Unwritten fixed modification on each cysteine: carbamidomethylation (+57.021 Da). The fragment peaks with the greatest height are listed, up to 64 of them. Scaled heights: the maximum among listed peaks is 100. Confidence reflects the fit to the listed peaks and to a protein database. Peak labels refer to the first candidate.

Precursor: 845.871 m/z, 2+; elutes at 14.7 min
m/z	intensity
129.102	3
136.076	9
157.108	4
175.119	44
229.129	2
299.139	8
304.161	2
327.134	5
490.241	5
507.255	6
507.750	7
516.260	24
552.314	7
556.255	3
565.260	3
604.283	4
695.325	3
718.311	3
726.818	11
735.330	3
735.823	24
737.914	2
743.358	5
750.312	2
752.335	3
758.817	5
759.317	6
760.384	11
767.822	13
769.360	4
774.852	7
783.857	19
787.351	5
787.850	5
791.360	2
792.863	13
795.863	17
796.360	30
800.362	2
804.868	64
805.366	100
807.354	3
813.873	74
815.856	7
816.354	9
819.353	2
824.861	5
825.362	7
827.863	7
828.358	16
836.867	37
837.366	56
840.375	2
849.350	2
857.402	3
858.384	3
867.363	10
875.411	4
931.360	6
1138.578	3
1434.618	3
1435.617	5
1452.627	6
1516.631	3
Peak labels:
175.12	y1 +R
304.16	y2 +E
490.24	y3 +W
760.38	y5 +NR
875.41	y6 +D
516.26	y7²⁺ +R
327.13	b2 +YY
931.36	b7
1516.63	b11
758.82	b11²⁺
157.11	y1-H2O
743.36	y5-NH3
857.40	y6-H2O
858.38	y6-NH3
507.26	y7-H2O²⁺
507.75	y7-NH3²⁺
565.26	y8-NH3²⁺
752.34	b6-CH4SO
867.36	b7-CH4SO
1452.63	b11-CH4SO
299.14	a2
813.87	precursor-CH4SO²⁺
836.87	precursor-H2O²⁺
837.37	precursor-NH3²⁺
136.08	immonium Y
759.32	b11²⁺ isotope
Matches:
1. YYAM[+15.9949]DRDNRWER (99%)
Cleavages seen: 7 of 11
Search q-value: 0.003
Source protein: 2,3-bisphosphoglycerate-independent phosphoglycerate mutase (gpmI, A3DBQ2)
Protein positions: 186-197
Order not shown by the fragments: A3-D5, N8-R9

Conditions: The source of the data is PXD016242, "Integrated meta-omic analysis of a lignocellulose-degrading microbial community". Sample details: organism: SEM1b microbial consortium (Ruminiclostridium thermocellum, Coprothermobacter proteolyticus, Methanothermobacter thermautotrophicus and others); material: cells from culture; medium: spruce cellulose medium; time: 23 h. Proteins were cut into peptides with trypsin. Spectra were recorded on Q Exactive using HCD fragmentation.